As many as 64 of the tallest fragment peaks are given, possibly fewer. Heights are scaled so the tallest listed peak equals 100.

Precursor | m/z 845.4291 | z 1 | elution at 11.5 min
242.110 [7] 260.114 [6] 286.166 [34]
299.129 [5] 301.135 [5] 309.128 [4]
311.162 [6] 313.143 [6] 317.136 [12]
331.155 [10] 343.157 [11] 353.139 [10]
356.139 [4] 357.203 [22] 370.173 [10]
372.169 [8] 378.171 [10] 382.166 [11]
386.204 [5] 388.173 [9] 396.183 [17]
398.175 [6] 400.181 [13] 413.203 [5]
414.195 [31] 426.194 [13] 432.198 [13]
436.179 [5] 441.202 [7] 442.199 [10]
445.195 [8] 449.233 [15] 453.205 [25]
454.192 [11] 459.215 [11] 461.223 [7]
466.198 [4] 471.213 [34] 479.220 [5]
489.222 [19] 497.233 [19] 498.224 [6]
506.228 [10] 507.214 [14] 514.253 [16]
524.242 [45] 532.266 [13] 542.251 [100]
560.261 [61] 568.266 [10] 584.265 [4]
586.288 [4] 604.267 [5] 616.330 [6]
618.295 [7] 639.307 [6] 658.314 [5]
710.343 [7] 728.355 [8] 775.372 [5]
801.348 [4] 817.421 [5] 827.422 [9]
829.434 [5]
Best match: TQSTAAPAV
Probability: 0.99
Modified residues: none
Chemical formula: C35H60N10O14
Bond coverage: 5 of 8
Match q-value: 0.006
Observed mass: 844.422 Da
Fragment matches:
  286.17 y3
  311.16 internal AAPA
  317.14 b3
  331.16 internal STAA
  357.20 y4
  388.17 internal QSTA
  400.18 b4-H2O
  461.22 a5
  471.21 b5-H2O
  489.22 b5
  532.27 a6
  542.25 b6-H2O
  560.26 b6
  616.33 y7
  639.31 b7-H2O
  710.34 b8-H2O
  728.36 b8
  827.42 parent-H2O

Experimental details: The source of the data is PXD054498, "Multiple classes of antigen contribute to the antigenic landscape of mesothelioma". The sample was obtained from Homo sapiens. Conditions of this sample: material: pleural effusion cells; clinical group: epithelioid malignant pleural mesothelioma; extract: HLA class I peptides (W6/32 immunoprecipitation). No protease was used to prepare these peptides. Source instrument: Bruker Daltonics timsTOF series.